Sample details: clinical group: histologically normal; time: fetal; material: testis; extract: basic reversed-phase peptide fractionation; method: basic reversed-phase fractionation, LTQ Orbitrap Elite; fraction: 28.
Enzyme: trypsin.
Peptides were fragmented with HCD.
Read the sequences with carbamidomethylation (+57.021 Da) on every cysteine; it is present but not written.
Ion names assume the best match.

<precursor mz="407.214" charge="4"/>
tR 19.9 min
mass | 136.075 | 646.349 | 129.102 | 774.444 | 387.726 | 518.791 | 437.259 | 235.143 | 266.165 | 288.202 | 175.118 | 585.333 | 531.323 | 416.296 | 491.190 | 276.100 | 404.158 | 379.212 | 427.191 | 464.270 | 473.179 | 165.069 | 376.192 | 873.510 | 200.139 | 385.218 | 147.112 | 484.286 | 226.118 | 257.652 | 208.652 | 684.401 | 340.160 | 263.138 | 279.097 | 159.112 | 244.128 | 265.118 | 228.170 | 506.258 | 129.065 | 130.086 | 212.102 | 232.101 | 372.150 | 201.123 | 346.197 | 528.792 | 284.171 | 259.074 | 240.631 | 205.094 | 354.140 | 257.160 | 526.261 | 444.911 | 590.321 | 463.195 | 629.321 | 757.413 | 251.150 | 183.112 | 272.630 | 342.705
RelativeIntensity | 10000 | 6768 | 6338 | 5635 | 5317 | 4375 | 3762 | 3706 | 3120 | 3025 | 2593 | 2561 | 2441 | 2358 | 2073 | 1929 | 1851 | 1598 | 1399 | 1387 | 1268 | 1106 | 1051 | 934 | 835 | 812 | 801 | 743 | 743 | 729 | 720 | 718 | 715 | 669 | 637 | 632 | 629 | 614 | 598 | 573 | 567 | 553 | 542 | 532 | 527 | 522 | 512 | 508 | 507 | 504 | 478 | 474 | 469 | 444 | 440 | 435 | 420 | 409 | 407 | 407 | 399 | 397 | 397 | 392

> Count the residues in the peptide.
13 residues.

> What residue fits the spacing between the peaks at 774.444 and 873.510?
Gap: 99.066 | Match: valine (V) | Residue mass: 99.068

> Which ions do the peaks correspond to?
y1 at 175.118, y2 at 288.202, y3 at 416.296, y3 2+ at 208.652, y4 at 531.323, y4 2+ at 266.165, y5 at 646.349, y6 at 774.444, y6 2+ at 387.726, y7 at 873.510, y7 2+ at 437.259, y8 2+ at 518.791, y8 3+ at 346.197, b2 at 276.100, b3 at 404.158, b4 at 491.190, y3-NH3 2+ at 200.139, y4-H2O 2+ at 257.160, y4-NH3 2+ at 257.652, y5-NH3 at 629.321, y6-NH3 at 757.413, y6-NH3 2+ at 379.212, b2-CH4SO at 212.102, b2-NH3 at 259.074, b3-CH4SO at 340.160, b4-CH4SO at 427.191, b4-H2O at 473.179, b5-CH4SO at 526.261, a4 at 463.195, int. VK at 228.170, int. VY-CO at 235.143, int. KD at 244.128, int. VY at 263.138, int. YVKD at 506.258, Imm-Y at 136.075

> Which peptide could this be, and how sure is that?
1) M[Oxidation]QQSVYVKDDKIR (high)

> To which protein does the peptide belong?
Kinectin (KTN1, Q86UP2), residues 671 to 683.

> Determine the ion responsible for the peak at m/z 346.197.
Peak at m/z 346.197, assigned y8 3+: the last 8 residues (YVKDDKIR), charge 3+.